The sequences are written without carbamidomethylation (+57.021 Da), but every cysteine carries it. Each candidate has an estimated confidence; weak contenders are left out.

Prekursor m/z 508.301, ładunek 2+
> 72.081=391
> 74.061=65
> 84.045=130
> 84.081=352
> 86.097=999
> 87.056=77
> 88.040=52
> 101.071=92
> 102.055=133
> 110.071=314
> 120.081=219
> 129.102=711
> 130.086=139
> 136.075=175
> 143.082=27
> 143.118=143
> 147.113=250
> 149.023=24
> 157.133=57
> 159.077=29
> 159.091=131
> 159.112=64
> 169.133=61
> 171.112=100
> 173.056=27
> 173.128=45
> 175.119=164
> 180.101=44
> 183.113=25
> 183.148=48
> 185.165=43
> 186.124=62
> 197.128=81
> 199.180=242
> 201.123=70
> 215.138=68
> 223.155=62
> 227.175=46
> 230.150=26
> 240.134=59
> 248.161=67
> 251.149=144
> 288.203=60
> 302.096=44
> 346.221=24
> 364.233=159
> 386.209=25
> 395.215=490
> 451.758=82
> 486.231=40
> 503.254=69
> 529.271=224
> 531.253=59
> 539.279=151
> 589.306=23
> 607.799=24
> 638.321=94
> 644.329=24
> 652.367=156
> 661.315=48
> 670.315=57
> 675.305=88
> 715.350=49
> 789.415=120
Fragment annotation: 147.113 = y1; 248.161 = y2; 539.279 = y4; 652.367 = y5; 789.415 = y6; 395.215 = y6 2+; 451.758 = y7 2+; 227.175 = b2; 364.233 = b3; 129.102 = y1-H2O; 130.086 = y1-NH3; 230.150 = y2-H2O; 386.209 = y6-H2O 2+; 346.221 = b3-H2O; 199.180 = a2; 223.155 = int LH-CO; 251.149 = int LH; 74.061 = imm T; 84.045 = imm Q-NH3; 84.081 = imm K-NH3; 86.097 = imm L/I; 101.071 = imm Q; 110.071 = imm H; 136.075 = imm Y
Top candidate: LLHLYQTK
Chance of being right: 99%
Chemical formula: C48H78N12O12 | Matched intensity: 61% | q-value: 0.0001 | Protein match: DAD domain-containing protein (A0A7M7M662) | Position in protein: 1183-1190 | Neutral mass: 1014.587 Da | Order taken from the database: Y5-Q6

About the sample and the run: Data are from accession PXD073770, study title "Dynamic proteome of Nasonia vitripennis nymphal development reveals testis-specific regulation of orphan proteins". The sample is from Nasonia vitripennis. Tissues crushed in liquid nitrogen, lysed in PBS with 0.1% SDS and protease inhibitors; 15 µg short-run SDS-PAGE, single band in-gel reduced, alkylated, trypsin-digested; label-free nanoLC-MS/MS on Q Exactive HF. Proteolysis was carried out with trypsin. Tandem mass spectra were obtained on Q Exactive HF.